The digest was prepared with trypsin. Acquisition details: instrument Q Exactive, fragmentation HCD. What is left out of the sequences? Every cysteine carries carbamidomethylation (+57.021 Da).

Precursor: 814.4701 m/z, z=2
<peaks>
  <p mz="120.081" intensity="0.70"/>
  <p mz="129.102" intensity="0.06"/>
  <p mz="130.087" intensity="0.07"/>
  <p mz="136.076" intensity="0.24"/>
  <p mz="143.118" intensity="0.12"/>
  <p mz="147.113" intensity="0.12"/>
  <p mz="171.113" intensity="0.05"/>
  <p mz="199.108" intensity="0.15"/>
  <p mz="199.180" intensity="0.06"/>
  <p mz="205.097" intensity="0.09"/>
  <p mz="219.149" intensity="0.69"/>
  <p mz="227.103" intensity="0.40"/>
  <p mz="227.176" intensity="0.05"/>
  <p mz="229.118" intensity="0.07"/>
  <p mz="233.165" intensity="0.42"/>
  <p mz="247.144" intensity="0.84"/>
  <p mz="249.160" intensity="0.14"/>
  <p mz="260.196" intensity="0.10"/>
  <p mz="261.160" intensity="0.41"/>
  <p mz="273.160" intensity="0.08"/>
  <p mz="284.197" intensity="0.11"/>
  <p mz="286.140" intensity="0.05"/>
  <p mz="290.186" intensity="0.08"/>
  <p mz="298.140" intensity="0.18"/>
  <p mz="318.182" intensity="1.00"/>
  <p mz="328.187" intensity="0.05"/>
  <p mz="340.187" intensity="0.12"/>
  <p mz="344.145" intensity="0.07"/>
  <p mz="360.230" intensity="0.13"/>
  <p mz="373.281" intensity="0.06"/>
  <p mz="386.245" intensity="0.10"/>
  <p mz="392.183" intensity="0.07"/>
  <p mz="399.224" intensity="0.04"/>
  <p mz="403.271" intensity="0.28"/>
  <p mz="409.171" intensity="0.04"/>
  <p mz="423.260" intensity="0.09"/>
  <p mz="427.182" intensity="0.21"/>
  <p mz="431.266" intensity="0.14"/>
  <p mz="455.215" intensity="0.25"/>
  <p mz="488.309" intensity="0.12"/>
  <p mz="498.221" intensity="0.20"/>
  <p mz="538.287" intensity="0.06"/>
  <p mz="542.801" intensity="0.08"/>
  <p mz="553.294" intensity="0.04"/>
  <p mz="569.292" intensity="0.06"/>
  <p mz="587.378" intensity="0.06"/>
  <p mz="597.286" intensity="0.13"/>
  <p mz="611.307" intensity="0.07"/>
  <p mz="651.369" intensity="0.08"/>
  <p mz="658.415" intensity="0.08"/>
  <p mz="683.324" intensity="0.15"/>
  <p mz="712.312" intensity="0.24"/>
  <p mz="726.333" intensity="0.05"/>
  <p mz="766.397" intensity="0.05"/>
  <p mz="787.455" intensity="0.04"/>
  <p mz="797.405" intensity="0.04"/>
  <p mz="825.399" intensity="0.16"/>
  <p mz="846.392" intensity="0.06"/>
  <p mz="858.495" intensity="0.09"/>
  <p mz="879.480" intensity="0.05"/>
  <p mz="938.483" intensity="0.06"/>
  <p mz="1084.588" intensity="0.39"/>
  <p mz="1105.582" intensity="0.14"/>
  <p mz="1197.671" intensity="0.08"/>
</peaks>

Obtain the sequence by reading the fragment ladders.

The uncharged mass of the precursor at m/z 814.4701 (2+) is 1626.926 Da.

y series, reading in from the C-terminus, initial value water plus a proton (19.018):
y1 147.113: +128.095 = K
y2 260.196: +113.083 = L/I
y3 373.281: +113.085 = L/I
y4 488.309: +115.028 = D
y5 587.378: +99.069 = V
y6 658.415: +71.037 = A
y7 787.455: +129.040 = E
y8 858.495: +71.040 = A
y10 1084.588: +226.093 = a mass that would fit E + P
y11 1197.671: +113.083 = L/I
MH+ exceeds the last y ion by 430.26, corresponding to a gap (residues unknown)

b series, read from the N-terminus, starting from a proton (1.007):
b2 261.160: +260.153 = a mass that would fit F + L/I
b3 318.182: +57.022 = G
b4 431.266: +113.084 = L/I

The steps fix (260.153 Da)GLL(226.093 Da)AEAVDLLK, where a mass stands for residues that they leave open. Leu and Ile weigh the same, so both are written L.

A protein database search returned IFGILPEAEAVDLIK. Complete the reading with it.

The gap of 260.153 is IF, calculated 260.152.
The gap of 226.093 is PE, calculated 226.095.
The peptide's calculated mass is 1626.923 Da.

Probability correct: 0.99
Peaks accounted for:
- 120.081: imm F
- 129.102: y_1-H2O
- 130.087: y_1-NH3
- 147.113: y_1
- 233.165: a_2
- 260.196: y_2
- 261.160: b_2
- 284.197: int. GIL
- 286.140: int. AVD
- 290.186: a_3
- 298.140: int. PEA
- 318.182: b_3
- 328.187: int. VDL
- 340.187: int. LPE
- 373.281: y_3
- 399.224: int. AVDL
- 403.271: a_4
- 427.182: int. PEAE
- 431.266: b_4
- 488.309: y_4
- 498.221: int. PEAEA
- 542.801: y_10^2
- 587.378: y_5
- 597.286: int. PEAEAV
- 658.415: y_6
- 787.455: y_7
- 858.495: y_8
- 1084.588: y_10
- 1197.671: y_11